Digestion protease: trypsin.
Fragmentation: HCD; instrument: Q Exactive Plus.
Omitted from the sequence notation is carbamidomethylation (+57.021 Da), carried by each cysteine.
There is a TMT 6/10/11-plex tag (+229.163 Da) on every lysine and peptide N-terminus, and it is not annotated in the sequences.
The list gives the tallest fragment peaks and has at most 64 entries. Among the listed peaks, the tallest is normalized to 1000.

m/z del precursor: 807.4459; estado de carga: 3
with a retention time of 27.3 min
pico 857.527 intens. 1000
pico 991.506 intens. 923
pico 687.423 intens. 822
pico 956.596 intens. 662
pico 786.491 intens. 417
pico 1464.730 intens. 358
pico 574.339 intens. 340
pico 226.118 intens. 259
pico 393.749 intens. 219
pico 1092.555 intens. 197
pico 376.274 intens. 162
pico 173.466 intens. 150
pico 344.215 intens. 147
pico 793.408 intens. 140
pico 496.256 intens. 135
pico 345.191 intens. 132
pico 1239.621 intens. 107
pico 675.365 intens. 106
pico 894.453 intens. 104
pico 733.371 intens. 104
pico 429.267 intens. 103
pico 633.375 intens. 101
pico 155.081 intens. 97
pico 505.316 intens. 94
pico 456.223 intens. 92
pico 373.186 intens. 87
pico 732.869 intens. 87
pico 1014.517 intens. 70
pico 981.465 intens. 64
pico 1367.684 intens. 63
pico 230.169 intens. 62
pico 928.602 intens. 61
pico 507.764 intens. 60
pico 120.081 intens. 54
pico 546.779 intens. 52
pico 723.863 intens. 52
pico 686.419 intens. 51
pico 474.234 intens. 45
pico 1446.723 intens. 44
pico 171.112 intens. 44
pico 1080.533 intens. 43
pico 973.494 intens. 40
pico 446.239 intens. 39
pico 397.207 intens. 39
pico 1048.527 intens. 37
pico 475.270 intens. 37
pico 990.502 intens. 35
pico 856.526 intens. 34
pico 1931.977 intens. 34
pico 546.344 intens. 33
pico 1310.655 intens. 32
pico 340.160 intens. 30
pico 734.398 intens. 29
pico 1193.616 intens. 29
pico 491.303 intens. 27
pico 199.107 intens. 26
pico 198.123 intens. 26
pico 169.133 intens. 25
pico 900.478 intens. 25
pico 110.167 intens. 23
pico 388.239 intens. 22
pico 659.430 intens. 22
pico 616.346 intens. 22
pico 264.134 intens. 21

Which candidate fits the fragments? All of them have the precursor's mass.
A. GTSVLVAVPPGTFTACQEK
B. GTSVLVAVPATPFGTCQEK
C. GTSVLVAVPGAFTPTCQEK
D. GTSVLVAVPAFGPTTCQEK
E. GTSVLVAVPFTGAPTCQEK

Selected: C, GTSVLVAVPGAFTPTCQEK. Matches (b and y ions) = 15 for A, 16 for B, 22 for C, 18 for D and 18 for E.

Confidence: 0.99
Marked peaks:
* 120.081 = imm. F
* 155.081 = internal PG
* 171.112 = internal VA
* 199.107 = internal TP
* 226.118 = internal PGA
* 230.169 = whole tag
* 373.186 = internal PGAF
* 376.274 = y1+
* 388.239 = b2+
* 397.207 = y4++
* 474.234 = internal PGAFT
* 475.270 = b3+
* 496.256 = y6++
* 505.316 = y2+
* 546.344 = a4+
* 546.779 = y7++
* 574.339 = b4+
* 616.346 = y3-NH3+
* 633.375 = y3+
* 659.430 = a5+
* 687.423 = b5+
* 723.863 = y11-H2O++
* 732.869 = y11++
* 733.371 = y11++ 13C
* 786.491 = b6+
* 793.408 = y4+
* 857.527 = b7+
* 894.453 = y5+
* 928.602 = a8+
* 956.596 = b8+
* 973.494 = y6-H2O+
* 991.506 = y6+
* 1092.555 = y7+
* 1239.621 = y8+
* 1310.655 = y9+
* 1367.684 = y10+
* 1446.723 = y11-H2O+
* 1464.730 = y11+